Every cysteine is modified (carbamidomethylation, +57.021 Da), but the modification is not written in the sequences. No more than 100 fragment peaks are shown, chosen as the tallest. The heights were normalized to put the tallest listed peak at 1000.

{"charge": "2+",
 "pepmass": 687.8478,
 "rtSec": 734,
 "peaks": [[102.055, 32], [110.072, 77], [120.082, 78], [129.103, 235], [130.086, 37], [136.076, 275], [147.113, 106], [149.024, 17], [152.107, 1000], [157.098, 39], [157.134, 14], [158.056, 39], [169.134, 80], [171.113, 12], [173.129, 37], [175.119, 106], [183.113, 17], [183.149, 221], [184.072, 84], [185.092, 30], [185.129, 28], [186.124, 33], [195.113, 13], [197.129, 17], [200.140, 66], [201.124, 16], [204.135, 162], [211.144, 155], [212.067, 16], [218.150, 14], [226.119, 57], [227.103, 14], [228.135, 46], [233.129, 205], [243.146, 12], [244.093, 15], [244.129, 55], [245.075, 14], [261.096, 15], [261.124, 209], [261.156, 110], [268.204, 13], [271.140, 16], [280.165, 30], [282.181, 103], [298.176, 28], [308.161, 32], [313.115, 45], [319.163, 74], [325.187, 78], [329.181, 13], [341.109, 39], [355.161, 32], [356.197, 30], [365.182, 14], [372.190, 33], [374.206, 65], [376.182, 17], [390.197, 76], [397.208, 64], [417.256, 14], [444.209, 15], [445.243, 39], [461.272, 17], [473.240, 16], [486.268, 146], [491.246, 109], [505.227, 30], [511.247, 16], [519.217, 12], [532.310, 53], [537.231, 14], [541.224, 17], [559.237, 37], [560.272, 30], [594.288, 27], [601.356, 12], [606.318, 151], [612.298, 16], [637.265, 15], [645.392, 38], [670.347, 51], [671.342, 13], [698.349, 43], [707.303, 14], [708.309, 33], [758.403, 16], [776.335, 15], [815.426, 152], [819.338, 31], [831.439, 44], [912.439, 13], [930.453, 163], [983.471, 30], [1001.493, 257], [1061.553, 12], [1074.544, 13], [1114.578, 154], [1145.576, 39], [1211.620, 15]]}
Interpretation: YPLADGAK(cr)TADGK [firm, 99%]
Modified residues: crotonylation on K8
Molecular formula: C61H95N15O21
Error: -1.2 ppm
Cleavages seen: 11 of 12
Species: Escherichia coli
Order not shown by the fragments: A7-K8
Interpreted peaks: [(147.113, "y(1) +K"), (204.135, "y(2) +G"), (319.163, "y(3) +D"), (390.197, "y(4) +A"), (491.246, "y(5) +T"), (758.403, "y(7) +AK(cr)"), (815.426, "y(8) +G"), (930.453, "y(9) +D"), (1001.493, "y(10) +A"), (1114.578, "y(11) +L"), (1211.620, "y(12) +P"), (606.318, "y(12)++"), (261.124, "b(2) +YP"), (374.206, "b(3) +L"), (445.243, "b(4) +A"), (560.272, "b(5) +D"), (129.103, "y(1)-H2O"), (130.086, "y(1)-NH3"), (186.124, "y(2)-H2O"), (372.190, "y(4)-H2O"), (473.240, "y(5)-H2O"), (670.347, "y(6)-NH3"), (912.439, "y(9)-H2O"), (983.471, "y(10)-H2O"), (356.197, "b(3)-H2O"), (233.129, "a(2)"), (244.093, "int. ADG"), (282.181, "int. PLA"), (325.187, "int. GAK(cr)"), (397.208, "int. PLAD"), (136.076, "Y immonium")]

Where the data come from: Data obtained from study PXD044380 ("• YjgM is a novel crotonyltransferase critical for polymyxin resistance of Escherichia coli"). Sample species: Escherichia coli. Sample conditions: material: whole-cell protein; genotype: wild type; extract: crotonyl-lysine peptide enrichment. Protein digestion was performed with trypsin. Measured on Q Exactive (HCD).